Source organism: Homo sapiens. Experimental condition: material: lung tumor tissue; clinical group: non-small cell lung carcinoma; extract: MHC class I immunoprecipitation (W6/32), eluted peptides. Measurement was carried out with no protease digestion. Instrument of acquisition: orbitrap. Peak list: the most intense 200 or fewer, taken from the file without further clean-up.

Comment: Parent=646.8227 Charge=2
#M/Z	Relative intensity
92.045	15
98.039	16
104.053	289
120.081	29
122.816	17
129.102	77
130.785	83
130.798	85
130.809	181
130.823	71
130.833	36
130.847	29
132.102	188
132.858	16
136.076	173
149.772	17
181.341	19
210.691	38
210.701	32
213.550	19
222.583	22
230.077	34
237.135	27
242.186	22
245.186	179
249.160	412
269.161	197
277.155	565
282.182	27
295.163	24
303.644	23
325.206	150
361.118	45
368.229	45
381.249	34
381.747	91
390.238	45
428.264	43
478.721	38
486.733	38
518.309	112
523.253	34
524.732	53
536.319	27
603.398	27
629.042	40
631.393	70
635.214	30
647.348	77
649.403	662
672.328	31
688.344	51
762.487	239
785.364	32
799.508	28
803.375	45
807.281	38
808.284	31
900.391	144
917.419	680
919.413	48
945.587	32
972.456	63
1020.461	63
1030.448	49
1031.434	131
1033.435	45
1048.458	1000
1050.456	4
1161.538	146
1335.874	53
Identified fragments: [(132.102, "y1"), (245.186, "y2"), (242.186, "b2"), (428.264, "b3"), (688.344, "b5"), (803.375, "b6"), (917.419, "b7"), (1048.458, "b8"), (524.732, "b8 2+"), (1161.538, "b9"), (785.364, "b6-H2O"), (900.391, "b7-NH3"), (1030.448, "b8-H2O"), (1031.434, "b8-NH3"), (1020.461, "a8"), (230.077, "internal DN"), (361.118, "internal MDN"), (104.053, "Imm-M")]
Hits:
1. KLWEMDNMLI (confidence 99%)
Precursor error: +0.3 ppm
Matched intensity: 42%
Neutral mass: 1291.631 Da
Stretches of unproven order: K1-L2, E4-M5